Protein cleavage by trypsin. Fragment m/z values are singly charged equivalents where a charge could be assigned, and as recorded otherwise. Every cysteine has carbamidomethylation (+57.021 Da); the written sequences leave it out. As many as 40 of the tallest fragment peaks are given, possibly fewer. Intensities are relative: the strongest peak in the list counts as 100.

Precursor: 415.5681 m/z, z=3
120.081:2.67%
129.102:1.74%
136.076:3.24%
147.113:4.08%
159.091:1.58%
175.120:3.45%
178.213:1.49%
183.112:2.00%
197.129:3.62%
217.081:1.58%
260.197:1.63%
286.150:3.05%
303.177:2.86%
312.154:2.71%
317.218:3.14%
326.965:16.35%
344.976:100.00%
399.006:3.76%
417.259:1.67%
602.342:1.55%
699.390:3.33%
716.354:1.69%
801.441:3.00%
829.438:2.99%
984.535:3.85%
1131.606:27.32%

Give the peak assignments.
1131.61 [y8]; 984.54 [y7]; 175.12 [y1]; 699.39 [y5]; 286.15 [y2-NH3]; 801.44 [a6]; 829.44 [b6]; 303.18 [y2]; 120.08 [imm F]; 417.26 [b3]; 159.09 [imm W]; 602.34 [y4]

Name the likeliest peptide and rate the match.
IFREPWLQR [high]

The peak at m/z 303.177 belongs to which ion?
m/z 303.177, ion y2, the last 2 residues (QR), charge 1+.

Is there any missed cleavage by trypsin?
Missed cleavage count: 1; located after R3.